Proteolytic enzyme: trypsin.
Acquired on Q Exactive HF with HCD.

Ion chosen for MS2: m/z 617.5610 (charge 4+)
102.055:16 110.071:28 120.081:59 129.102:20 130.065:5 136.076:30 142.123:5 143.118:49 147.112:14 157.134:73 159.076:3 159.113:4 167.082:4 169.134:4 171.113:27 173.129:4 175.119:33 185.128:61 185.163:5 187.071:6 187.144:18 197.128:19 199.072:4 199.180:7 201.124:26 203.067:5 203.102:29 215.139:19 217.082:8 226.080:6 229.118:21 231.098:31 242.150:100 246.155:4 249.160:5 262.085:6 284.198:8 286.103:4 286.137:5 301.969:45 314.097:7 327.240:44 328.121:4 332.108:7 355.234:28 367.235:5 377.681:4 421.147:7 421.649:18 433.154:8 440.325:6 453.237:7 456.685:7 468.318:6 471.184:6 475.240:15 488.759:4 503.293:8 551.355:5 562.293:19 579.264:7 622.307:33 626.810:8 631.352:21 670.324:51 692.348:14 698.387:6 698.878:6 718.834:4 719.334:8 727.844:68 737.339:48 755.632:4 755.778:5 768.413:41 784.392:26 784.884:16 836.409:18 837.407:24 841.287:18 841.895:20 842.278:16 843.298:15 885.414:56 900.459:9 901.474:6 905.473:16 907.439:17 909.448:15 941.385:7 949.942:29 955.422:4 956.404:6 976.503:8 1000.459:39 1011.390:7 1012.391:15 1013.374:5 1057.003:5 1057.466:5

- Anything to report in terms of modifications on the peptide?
  No, there is none to report.

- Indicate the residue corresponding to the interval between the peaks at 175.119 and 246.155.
  Here the gap is 71.036, a match for alanine (A) with its residue mass of 71.037.

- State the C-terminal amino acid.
  R, arginine.

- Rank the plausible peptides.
  LAGLLTESDIDSEFAHHQTGVAR, 99%

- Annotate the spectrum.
  242.150: b3 | 157.134: a2 | 727.844: y13²⁺ | 185.128: b2 | 120.081: immonium F | 885.414: y16²⁺ | 670.324: y12²⁺ | 143.118: GL-CO internal | 327.240: a4 | 768.413: y7 | 1000.459: y18²⁺ | 175.119: y1 | 231.098: TE internal | 949.942: y17²⁺ | 203.102: TE-CO internal | 355.234: b4 | 110.071: immonium H | 171.113: GL internal | 201.124: DI-CO internal | 784.392: y14²⁺ | 229.118: DI internal | 631.352: y6 | 841.895: y15²⁺ | 197.128: LT-H2O internal | 215.139: LT internal | 562.293: y10²⁺ | 187.144: LT-CO internal | 102.055: immonium E | 905.473: y8 | 900.459: b9 | 217.082: ES internal | 284.198: GLL internal | 976.503: y9 | 503.293: y5 | 626.810: y11²⁺ | 433.154: TESD internal | 719.334: y13-NH3²⁺ | 332.108: ESD internal | 453.237: y8²⁺ | 314.097: ESD-H2O internal | 468.318: b5 | 440.325: a5 | 551.355: b6-H2O | 1057.003: y19²⁺ | 203.067: SD internal | 199.072: ES-H2O internal | 718.834: y13-H2O²⁺ | 488.759: y9²⁺ | 246.155: y2 | 159.076: TG internal
Further peaks fit a co-eluting peptide: C[Carbamidomethyl]ENHNADVAVDFYHR [z=3] - 475.240: y3 | 622.307: y4 | 737.339: y5 | 836.409: y6 | 841.287: b7 | 907.439: y7 | 1011.390: b9